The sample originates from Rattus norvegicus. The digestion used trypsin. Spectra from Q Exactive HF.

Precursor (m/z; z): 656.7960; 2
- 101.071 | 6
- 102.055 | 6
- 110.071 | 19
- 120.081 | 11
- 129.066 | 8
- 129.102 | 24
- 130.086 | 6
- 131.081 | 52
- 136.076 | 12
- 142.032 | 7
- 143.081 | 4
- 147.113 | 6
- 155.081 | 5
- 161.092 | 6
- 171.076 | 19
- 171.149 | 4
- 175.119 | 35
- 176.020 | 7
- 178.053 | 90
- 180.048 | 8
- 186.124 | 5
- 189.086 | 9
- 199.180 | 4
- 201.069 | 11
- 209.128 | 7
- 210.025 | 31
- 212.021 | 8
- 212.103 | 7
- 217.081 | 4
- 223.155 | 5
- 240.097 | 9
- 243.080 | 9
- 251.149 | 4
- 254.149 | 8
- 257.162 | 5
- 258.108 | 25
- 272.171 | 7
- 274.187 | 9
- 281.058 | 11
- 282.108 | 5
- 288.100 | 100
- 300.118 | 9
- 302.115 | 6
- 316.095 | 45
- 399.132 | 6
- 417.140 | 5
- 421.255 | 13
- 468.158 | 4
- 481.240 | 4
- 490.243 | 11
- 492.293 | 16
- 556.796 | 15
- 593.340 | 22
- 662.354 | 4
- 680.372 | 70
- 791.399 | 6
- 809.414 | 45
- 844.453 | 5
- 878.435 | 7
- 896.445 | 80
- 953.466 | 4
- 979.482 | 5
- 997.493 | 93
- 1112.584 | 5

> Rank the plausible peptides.
- SC(nem)TSESTAFVR	0.99

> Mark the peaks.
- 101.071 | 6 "?"
- 102.055 | 6 "Imm-E"
- 110.071 | 19 "?"
- 120.081 | 11 "Imm-F"
- 129.066 | 8 "?"
- 129.102 | 24 "?"
- 130.086 | 6 "?"
- 131.081 | 52 "?"
- 136.076 | 12 "?"
- 142.032 | 7 "?"
- 143.081 | 4 "?"
- 147.113 | 6 "?"
- 155.081 | 5 "?"
- 161.092 | 6 "internal TS-CO"
- 171.076 | 19 "internal TS-H2O"
- 171.149 | 4 "?"
- 175.119 | 35 "y_1"
- 176.020 | 7 "?"
- 178.053 | 90 "?"
- 180.048 | 8 "?"
- 186.124 | 5 "?"
- 189.086 | 9 "internal TS"
- 199.180 | 4 "?"
- 201.069 | 11 "?"
- 209.128 | 7 "?"
- 210.025 | 31 "?"
- 212.021 | 8 "?"
- 212.103 | 7 "?"
- 217.081 | 4 "internal SE"
- 223.155 | 5 "?"
- 240.097 | 9 "?"
- 243.080 | 9 "?"
- 251.149 | 4 "?"
- 254.149 | 8 "?"
- 257.162 | 5 "y_2-NH3"
- 258.108 | 25 "?"
- 272.171 | 7 "?"
- 274.187 | 9 "y_2"
- 281.058 | 11 "?"
- 282.108 | 5 "?"
- 288.100 | 100 "a_2"
- 300.118 | 9 "?"
- 302.115 | 6 "?"
- 316.095 | 45 "b_2"
- 399.132 | 6 "b_3-H2O"
- 417.140 | 5 "b_3"
- 421.255 | 13 "y_3"
- 468.158 | 4 "?"
- 481.240 | 4 "?"
- 490.243 | 11 "y_9-H2O^2+"
- 492.293 | 16 "y_4"
- 556.796 | 15 "?"
- 593.340 | 22 "y_5"
- 662.354 | 4 "?"
- 680.372 | 70 "y_6"
- 791.399 | 6 "y_7-H2O"
- 809.414 | 45 "y_7"
- 844.453 | 5 "?"
- 878.435 | 7 "y_8-H2O"
- 896.445 | 80 "y_8"
- 953.466 | 4 "?"
- 979.482 | 5 "y_9-H2O"
- 997.493 | 93 "y_9"
- 1112.584 | 5 "?"